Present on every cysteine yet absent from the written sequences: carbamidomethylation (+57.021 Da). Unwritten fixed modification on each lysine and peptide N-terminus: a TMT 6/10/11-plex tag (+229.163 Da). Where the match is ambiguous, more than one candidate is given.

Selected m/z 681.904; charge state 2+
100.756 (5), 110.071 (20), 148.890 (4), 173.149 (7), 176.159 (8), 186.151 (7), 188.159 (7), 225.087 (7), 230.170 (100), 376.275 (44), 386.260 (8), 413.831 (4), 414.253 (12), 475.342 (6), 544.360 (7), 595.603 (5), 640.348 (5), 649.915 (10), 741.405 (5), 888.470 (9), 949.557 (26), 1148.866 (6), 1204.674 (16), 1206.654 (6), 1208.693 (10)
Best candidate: PSPETFVK
Posterior probability: 0.99
PTMs: only the fixed ones | Chemical formula: C58[13C]8H105N11[15N]2O17 | Explained intensity: 62% | Protein: Very-long-chain 3-oxoacyl-CoA reductase (HSD17B12, Q53GQ0) | Location: 250-257 | Measured neutral mass: 1361.793 Da
Matched peaks:
230.170 cleaved tag
376.275 y1
386.260 a2
414.253 b2
475.342 y2
640.348 b4
741.405 b5
888.470 b6
949.557 y6

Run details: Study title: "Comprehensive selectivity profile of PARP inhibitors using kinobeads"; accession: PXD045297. Biological source: Homo sapiens. The sample: material: lysate mix of HEK293, K-562, HepG2 cells and placenta; method: kinobeads pull-down, TMT labelled. Proteins were digested with trypsin.